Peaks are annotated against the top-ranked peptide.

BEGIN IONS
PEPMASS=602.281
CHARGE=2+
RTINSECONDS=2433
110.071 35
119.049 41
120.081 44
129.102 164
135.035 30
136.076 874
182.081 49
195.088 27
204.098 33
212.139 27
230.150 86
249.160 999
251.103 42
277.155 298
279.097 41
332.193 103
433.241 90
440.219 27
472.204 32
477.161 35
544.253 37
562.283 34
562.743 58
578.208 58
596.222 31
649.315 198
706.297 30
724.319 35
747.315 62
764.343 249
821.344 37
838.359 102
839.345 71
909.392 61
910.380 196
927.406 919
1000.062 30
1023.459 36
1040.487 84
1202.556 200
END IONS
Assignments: {"y2 +NA": 204.098, "y3 +K": 332.193, "y4 +T": 433.241, "y5 +E": 562.283, "y6 +S": 649.315, "y7 +D": 764.343, "y8 +Y": 927.406, "y9 +L": 1040.487, "b2 +YL": 277.155, "b3 +Y": 440.219, "y7-NH3": 747.315, "y8-H2O": 909.392, "y8-NH3": 910.380, "y9-NH3": 1023.459, "a2": 249.160, "internal TK-H2O": 212.139, "internal TK": 230.150, "internal YD-CO": 251.103, "internal YD": 279.097, "imm Y": 136.076}
Sequences that fit: {"YLYDSETKNA": "99%"}
Formula: C53H78N12O20; Theoretical neutral mass: 1202.5455 Da; Intensity explained: 80%; Bond coverage: 8 of 9; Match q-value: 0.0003; Protein: Matrilysin (MMP7, P09237); Position in protein: 43-52; Species: Homo sapiens; Residues whose order the peaks leave open: N9-A10

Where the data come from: Material from Homo sapiens was analysed. Sample details: material: primary tumor tissue (colon); clinical group: colorectal adenocarcinoma; extract: HLA class I peptides (W6/32 immunoprecipitation). Enzyme field: none; sample not digested. The experiment used Orbitrap Ascend as its mass spectrometer.